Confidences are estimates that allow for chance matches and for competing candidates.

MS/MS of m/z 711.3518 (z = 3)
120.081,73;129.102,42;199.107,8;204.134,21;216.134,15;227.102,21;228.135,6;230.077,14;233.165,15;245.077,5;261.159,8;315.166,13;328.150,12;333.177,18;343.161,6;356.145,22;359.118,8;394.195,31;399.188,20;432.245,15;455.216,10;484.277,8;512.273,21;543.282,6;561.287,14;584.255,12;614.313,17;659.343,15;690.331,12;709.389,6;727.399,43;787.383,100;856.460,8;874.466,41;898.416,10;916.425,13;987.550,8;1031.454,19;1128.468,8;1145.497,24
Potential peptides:
- SKPETAIFINDEPEEVEGK | 99%
Error: +0.7 ppm | Share of listed intensity explained: 99% | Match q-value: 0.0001 | Order not shown by the fragments: S1-K2, P3-T5, G18-K19
Ion assignments:
m/z 120.081: F immonium
m/z 129.102: y1-18
m/z 199.107: b2-17
m/z 204.134: y2
m/z 216.134: b2
m/z 227.102: PE internal
m/z 228.135: IN internal
m/z 230.077: ND internal
m/z 233.165: IF-28 internal
m/z 245.077: DE internal
m/z 261.159: IF internal
m/z 315.166: y3-18
m/z 328.150: PET internal
m/z 333.177: y3
m/z 343.161: IND internal
m/z 356.145: EPE internal
m/z 359.118: NDE internal
m/z 394.195: y7^2
m/z 399.188: PETA internal
m/z 432.245: y4
m/z 455.216: PEEV internal
m/z 512.273: PETAI internal
m/z 543.282: b5
m/z 561.287: y5
m/z 584.255: PEEVE internal
m/z 614.313: b6
m/z 659.343: PETAIF internal
m/z 690.331: y6
m/z 709.389: b7-18
m/z 727.399: b7
m/z 787.383: y7
m/z 856.460: b8-18
m/z 874.466: b8
m/z 898.416: y8-18
m/z 916.425: y8
m/z 987.550: b9
m/z 1031.454: y9
m/z 1128.468: y10-17
m/z 1145.497: y10

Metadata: The sample: organism: Metallosphaera javensis; material: whole cells; treatment: none (host monoculture). Digestion enzyme: trypsin. These are HCD spectra acquired on Orbitrap Exploris 480.